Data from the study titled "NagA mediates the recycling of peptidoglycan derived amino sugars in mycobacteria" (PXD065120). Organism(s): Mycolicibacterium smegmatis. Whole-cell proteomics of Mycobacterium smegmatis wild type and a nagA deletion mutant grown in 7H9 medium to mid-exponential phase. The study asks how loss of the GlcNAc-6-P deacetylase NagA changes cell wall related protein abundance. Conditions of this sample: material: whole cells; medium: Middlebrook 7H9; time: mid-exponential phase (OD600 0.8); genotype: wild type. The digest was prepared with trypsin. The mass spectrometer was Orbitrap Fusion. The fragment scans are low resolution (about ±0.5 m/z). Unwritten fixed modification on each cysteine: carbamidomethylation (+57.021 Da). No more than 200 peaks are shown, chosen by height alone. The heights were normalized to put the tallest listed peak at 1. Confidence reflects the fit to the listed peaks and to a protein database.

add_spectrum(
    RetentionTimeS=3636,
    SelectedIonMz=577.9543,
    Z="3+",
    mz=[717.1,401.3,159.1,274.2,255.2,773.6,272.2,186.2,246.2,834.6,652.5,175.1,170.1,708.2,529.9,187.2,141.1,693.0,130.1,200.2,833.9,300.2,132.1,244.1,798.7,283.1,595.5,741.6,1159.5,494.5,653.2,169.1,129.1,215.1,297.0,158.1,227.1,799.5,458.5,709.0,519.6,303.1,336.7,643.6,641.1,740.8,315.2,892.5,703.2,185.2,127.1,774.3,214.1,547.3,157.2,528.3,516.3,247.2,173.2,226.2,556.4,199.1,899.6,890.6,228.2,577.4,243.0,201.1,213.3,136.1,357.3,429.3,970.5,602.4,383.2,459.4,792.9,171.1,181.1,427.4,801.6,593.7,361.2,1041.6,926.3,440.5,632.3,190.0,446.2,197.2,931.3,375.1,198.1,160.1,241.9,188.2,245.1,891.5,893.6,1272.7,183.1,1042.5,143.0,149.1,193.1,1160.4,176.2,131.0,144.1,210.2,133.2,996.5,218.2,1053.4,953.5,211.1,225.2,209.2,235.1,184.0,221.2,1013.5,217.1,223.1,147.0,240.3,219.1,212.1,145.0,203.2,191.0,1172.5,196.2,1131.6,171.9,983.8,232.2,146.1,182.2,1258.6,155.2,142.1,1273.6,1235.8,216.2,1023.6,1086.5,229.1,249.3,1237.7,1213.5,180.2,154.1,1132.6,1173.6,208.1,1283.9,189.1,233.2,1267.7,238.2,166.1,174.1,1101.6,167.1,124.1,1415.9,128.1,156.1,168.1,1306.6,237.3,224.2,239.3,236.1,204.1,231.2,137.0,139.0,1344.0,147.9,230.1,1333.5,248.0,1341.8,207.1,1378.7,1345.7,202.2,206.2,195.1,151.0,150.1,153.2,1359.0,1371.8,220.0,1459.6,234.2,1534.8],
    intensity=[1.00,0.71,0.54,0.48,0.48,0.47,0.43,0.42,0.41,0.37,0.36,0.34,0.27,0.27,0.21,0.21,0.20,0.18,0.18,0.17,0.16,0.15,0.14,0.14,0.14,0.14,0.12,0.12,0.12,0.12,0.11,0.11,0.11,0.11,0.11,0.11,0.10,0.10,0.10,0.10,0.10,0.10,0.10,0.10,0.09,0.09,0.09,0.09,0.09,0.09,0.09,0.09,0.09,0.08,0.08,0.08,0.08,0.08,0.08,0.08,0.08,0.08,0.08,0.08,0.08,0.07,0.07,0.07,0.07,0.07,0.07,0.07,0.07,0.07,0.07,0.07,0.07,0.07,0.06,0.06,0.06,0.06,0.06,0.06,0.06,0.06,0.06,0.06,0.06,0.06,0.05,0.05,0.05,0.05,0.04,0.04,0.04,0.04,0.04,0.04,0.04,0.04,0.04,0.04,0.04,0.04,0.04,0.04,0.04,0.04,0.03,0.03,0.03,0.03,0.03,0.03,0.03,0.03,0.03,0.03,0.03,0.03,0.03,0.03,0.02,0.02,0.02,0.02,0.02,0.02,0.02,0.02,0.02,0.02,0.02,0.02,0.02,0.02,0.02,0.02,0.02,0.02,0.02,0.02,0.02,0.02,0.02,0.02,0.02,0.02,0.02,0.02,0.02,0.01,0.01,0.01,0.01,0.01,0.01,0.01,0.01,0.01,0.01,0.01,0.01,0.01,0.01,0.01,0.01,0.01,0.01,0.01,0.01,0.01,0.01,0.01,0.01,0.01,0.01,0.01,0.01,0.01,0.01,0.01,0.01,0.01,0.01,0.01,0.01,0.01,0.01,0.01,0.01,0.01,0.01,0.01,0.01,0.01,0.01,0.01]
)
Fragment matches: 175.1 is y1 +R; 274.2 is y2 +V; 516.3 is y4 +IE; 336.7 is y5++ +R; 801.6 is y6 +E; 494.5 is y8++ +AD; 529.9 is y9++ +A; 595.5 is y10++ +M; 652.5 is y11++ +N; 717.1 is y12++ +E; 773.6 is y13++ +L; 300.2 is b2 +WL; 429.3 is b3 +E; 931.3 is b8; 157.2 is y1-H2O; 158.1 is y1-NH3; 643.6 is y11-H2O++; 272.2 is a2; 401.3 is a3 or y6++; 159.1 is immonium W
Possible sequences:
1. WLENMAADERIEVR 99%
Modified residues: none | Formula: C74H118N22O24S | Monoisotopic mass: 1730.8410 Da | Precursor error: +0.0 ppm | Intensity explained: 35% | Cleavages seen: 11 of 13 | Protein: UDP-galactopyranose mutase (glf, I7GAR6) | Protein positions: 216-229 | Measured neutral mass: 1730.841 Da | Residues whose order the peaks leave open: A7-D8, I11-E12